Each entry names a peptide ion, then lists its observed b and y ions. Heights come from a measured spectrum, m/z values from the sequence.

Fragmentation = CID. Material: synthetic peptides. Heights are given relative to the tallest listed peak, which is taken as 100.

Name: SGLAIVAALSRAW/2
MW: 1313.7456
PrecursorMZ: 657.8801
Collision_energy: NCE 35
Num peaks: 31
205.0972 15 y1
258.1448 3 b3
276.1343 32 y2
329.1819 4 b4
352.1979 1 y6^2+
387.7165 1 y7^2+
432.2354 48 y3
437.2507 1 y8^2+
442.2660 7 b5
493.7927 1 y9^2+
519.2674 33 y4
520.3166 25 b11^2+
529.3113 1 y10^2+
541.3344 10 b6
555.8351 33 b12^2+
585.8533 1 y11^2+
612.3715 8 b7
614.3641 1 y12^2+
632.3515 15 y5
683.4086 13 b8
703.3886 15 y6
774.4257 15 y7
796.4927 28 b9
873.4941 14 y8
883.5247 38 b10
986.5782 3 y9
1039.6259 100 b11
1057.6152 1 y10
1110.6630 86 b12
1170.6993 1 y11
1227.7208 1 y12

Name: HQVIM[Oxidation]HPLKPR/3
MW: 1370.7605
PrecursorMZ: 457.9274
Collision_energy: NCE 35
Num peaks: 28
133.5660 1 b2^2+
136.5895 2 y2^2+
175.1190 12 y1
183.1002 6 b3^2+
257.1790 3 y4^2+
266.1248 25 b2
272.1717 14 y2
305.7054 90 y5^2+
313.1600 3 b5^2+
365.1932 13 b3
374.2348 11 y6^2+
381.6894 30 b6^2+
400.2667 28 y3
430.2158 25 b7^2+
447.7525 18 y7^2+
478.2773 11 b4
504.2946 29 y8^2+
513.3508 24 y4
550.8053 13 b9^2+
553.8288 99 y9^2+
599.3317 19 b10^2+
610.4035 62 y5
617.8581 100 y10^2+
625.3126 12 b5
747.4624 7 y6
762.3716 18 b6
894.4978 1 y7
1007.5819 1 y8

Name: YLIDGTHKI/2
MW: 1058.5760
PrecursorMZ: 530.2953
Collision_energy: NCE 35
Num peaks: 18
260.1969 14 y2
277.1547 80 b2
278.1661 18 y5^2+
390.2387 14 b3
392.2216 46 y7^2+
397.2558 17 y3
448.7636 15 y8^2+
464.7480 65 b8^2+
498.3035 10 y4
505.2657 18 b4
555.3250 21 y5
562.2871 1 b5
663.3348 2 b6
670.3519 88 y6
783.4359 100 y7
800.3937 20 b7
896.5200 3 y8
928.4887 13 b8

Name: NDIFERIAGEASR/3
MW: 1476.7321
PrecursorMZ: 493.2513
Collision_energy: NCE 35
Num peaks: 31
167.0977 1 y3^2+
175.1190 1 y1
230.0771 13 b2
260.1297 1 y5^2+
262.1510 1 y2
295.6483 2 y6^2+
333.1881 6 y3
343.1612 32 b3
352.1903 1 y7^2+
388.1903 3 b6^2+
430.2408 5 y8^2+
444.7323 12 b7^2+
462.2307 6 y4
480.2509 17 b8^2+
494.7621 1 y9^2+
508.7616 2 b9^2+
519.2521 39 y5
568.2964 100 y10^2+
573.2829 3 b10^2+
590.2892 15 y6
608.8015 2 b11^2+
619.2722 1 b5
624.8384 51 y11^2+
652.3175 1 b12^2+
682.3519 9 y12^2+
703.3734 2 y7
775.3734 3 b6
859.4744 1 y8
888.4574 2 b7
959.4945 1 b8
1016.5160 1 b9

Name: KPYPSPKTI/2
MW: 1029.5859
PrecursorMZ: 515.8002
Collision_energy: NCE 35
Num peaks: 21
226.1550 23 b2
233.1496 32 y2
287.1552 1 b5^2+
321.6947 1 y6^2+
335.6816 1 b6^2+
361.2445 1 y3
389.2183 13 b3
399.7291 8 b7^2+
403.2263 3 y7^2+
450.2529 77 b8^2+
451.7527 8 y8^2+
458.2973 13 y4
486.2711 1 b4
545.3293 2 y5
573.3031 18 b5
642.3821 24 y6
670.3559 4 b6
798.4509 100 b7
805.4454 18 y7
899.4985 2 b8
902.4982 16 y8

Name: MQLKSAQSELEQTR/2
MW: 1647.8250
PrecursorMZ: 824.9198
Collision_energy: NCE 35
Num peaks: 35
260.1064 9 b2
276.1666 1 y2
373.1904 13 b3
394.2102 1 b7^2+
404.2252 7 y3
501.2854 4 b4
502.2475 1 b9^2+
531.2647 1 y9^2+
533.2678 9 y4
558.7896 1 b10^2+
574.7808 1 y10^2+
588.3174 7 b5
623.3108 1 b11^2+
638.8282 22 y11^2+
646.3519 11 y5
659.3545 6 b6
687.3401 1 b12^2+
695.3702 45 y12^2+
737.8640 1 b13^2+
759.3995 5 y13^2+
775.3945 8 y6
787.4131 7 b7
862.4265 26 y7
874.4451 2 b8
990.4850 21 y8
1003.4877 4 b9
1061.5222 38 y9
1116.5718 4 b10
1148.5542 100 y10
1245.6144 6 b11
1276.6492 18 y11
1373.6730 3 b12
1389.7333 11 y12
1474.7206 2 b13
1517.7919 1 y13

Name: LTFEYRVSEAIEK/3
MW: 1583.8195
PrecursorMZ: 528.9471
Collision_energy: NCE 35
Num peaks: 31
195.1234 1 y3^2+
215.1390 11 b2
276.1554 1 y2
295.1632 1 y5^2+
338.6792 1 y6^2+
362.2074 1 b3
388.2134 1 y7^2+
389.2395 1 y3
405.7109 2 b6^2+
455.2451 1 b7^2+
460.2766 2 y4
466.2640 1 y8^2+
491.2500 4 b4
547.7957 14 y9^2+
563.2824 1 b9^2+
589.3192 1 y5
598.8010 1 b10^2+
612.3170 12 y10^2+
654.3134 1 b5
655.3430 1 b11^2+
676.3512 7 y6
685.8512 100 y11^2+
719.8643 2 b12^2+
736.3750 33 y12^2+
775.4196 1 y7
810.4145 1 b6
909.4828 1 b7
931.5208 1 y8
996.5149 1 b8
1125.5575 1 b9
1196.5946 1 b10

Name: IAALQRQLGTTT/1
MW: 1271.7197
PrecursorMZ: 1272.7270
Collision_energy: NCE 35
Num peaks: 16
369.2496 1 b4
379.1823 4 y4
492.2664 7 y5
497.3082 9 b5
620.3250 5 y6
653.4093 100 b6
776.4261 19 y7
781.4679 34 b7
894.5519 27 b8
904.4847 16 y8
951.5734 20 b9
1017.5687 32 y9
1052.6211 21 b10
1088.6058 24 y10
1153.6688 95 b11
1159.6429 8 y11

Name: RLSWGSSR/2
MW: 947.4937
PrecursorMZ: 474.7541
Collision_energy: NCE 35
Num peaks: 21
175.1190 36 y1
203.6059 1 y4^2+
262.1510 6 y2
270.1924 10 b2
272.1555 1 b4^2+
296.6455 5 y5^2+
300.6663 1 b5^2+
340.1616 4 y6^2+
344.1823 1 b6^2+
349.1830 4 y3
357.2245 14 b3
387.6983 1 b7^2+
396.7036 1 y7^2+
406.2045 16 y4
543.3038 26 b4
592.2838 22 y5
600.3253 40 b5
679.3158 85 y6
687.3573 45 b6
774.3893 60 b7
792.3999 100 y7

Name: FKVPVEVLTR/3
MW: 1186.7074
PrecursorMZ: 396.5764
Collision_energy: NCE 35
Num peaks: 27
175.1190 8 y1
195.1290 6 y3^2+
236.6496 2 b4^2+
244.6632 46 y4^2+
276.1666 67 y2
276.1707 67 b2
286.1837 19 b5^2+
309.1845 8 y5^2+
350.7050 75 b6^2+
375.2391 3 b3
389.2507 100 y3
400.2393 2 b7^2+
407.2451 4 y7^2+
456.7793 34 y8^2+
456.7813 34 b8^2+
472.2918 13 b4
488.3191 80 y4
507.3051 4 b9^2+
520.8268 6 y9^2+
571.3602 28 b5
617.3617 37 y5
700.4028 47 b6
716.4301 1 y6
799.4713 11 b7
813.4828 2 y7
912.5513 1 y8
912.5553 1 b8

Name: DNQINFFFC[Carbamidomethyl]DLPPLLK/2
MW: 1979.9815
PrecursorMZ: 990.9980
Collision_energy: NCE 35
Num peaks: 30
358.1357 4 b3
373.2809 1 y3
470.3337 6 y4
471.2198 6 b4
478.2677 1 y8^2+
567.3865 100 y5
585.2627 3 b5
625.3361 1 y10^2+
680.4705 10 y6
732.3311 12 b6
755.8918 1 y12^2+
795.4974 7 y7
812.4338 1 y13^2+
876.4631 6 y14^2+
879.3995 9 b7
955.5281 24 y8
1026.4680 8 b8
1102.5966 40 y9
1186.4987 4 b9
1249.6649 44 y10
1301.5255 8 b10
1396.7334 32 y11
1414.6096 81 b11
1510.7762 38 y12
1511.6624 12 b12
1608.7151 1 b13
1623.8604 8 y13
1721.7992 9 b14
1751.9189 1 y14
1834.8833 8 b15

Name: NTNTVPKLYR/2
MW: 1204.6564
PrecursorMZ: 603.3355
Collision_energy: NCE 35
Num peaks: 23
175.1190 1 y1
216.0979 7 b2
330.1408 2 b3
338.1823 6 y2
378.2060 1 b7^2+
388.2449 1 y6^2+
431.1885 8 b4
438.7687 1 y7^2+
451.2664 6 y3
495.7902 26 y8^2+
516.2797 1 b9^2+
530.2569 4 b5
546.3140 17 y9^2+
579.3613 4 y4
627.3097 1 b6
676.4141 100 y5
755.4046 1 b7
775.4825 18 y6
868.4887 2 b8
876.5302 13 y7
990.5731 12 y8
1031.5520 1 b9
1091.6207 1 y9

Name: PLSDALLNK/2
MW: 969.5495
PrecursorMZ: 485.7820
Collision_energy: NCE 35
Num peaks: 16
147.1128 1 y1
211.1441 18 b2
244.1656 2 y4^2+
261.1557 6 y2
298.1761 5 b3
374.2398 6 y3
380.7136 1 y7^2+
413.2031 11 b4
437.2556 1 y8^2+
558.3610 12 y5
597.3243 7 b6
673.3879 7 y6
710.4083 4 b7
760.4199 100 y7
824.4512 2 b8
873.5040 13 y8

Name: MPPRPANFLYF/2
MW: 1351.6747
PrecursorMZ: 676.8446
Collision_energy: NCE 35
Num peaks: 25
229.1005 2 b2
290.1572 1 b5^2+
326.1533 1 b3
329.1496 19 y2
382.6972 1 b7^2+
442.2336 2 y3
456.2314 3 b8^2+
482.2544 9 b4
512.7735 24 b9^2+
562.7980 13 y9^2+
579.3072 4 b5
589.3021 6 y4
594.3051 100 b10^2+
611.3244 18 y10^2+
650.3443 9 b6
703.3450 1 y5
764.3872 5 b7
774.3821 1 y6
871.4349 6 y7
911.4556 7 b8
1024.5397 51 b9
1027.5360 3 y8
1124.5887 12 y9
1187.6030 4 b10
1221.6415 3 y10